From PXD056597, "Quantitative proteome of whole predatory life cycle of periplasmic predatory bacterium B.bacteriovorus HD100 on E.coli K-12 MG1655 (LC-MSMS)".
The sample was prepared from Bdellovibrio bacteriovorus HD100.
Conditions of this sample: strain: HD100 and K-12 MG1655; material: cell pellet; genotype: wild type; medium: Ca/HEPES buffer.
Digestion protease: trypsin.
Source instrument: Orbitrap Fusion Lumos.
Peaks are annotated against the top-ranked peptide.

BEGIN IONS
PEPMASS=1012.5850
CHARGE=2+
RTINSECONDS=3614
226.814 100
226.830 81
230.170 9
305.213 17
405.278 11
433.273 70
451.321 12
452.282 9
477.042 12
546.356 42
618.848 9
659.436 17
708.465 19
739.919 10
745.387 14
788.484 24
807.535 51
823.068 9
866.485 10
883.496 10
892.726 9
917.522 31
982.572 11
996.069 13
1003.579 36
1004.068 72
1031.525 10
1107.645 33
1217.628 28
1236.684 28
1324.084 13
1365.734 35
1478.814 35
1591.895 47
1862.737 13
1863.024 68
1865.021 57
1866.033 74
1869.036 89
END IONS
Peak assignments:
708.465 y3
807.535 y4
1107.645 y7
1236.684 y8
618.848 y8^2
1365.734 y9
1478.814 y10
739.919 y10^2
1591.895 y11
433.273 b1
546.356 b2
659.436 b3
788.484 b4
917.522 b5
1217.628 b8
405.278 a1
1003.579 prec-18^2
1004.068 prec-17^2
305.213 tag ion
Candidates:
1) (+304.21)-QILEEANDVTK(+304.21)R (high, 99%)
PTMs: a TMTpro tag on the N-terminus and a TMTpro tag on K11
Formula: C75[13C]14H152N20[15N]4O28
Calculated mass: 2023.1559 Da
Backbone bonds with an ion: 7 of 11
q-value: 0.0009
From protein: ATP synthase subunit b (atpF, Q6MGM3)
Position in protein: 117-128
Protein's organism: Bdellovibrio bacteriovorus
Precursor neutral mass: 2023.155 Da
Order not fixed by the main ion series: A6-D8, T10-R12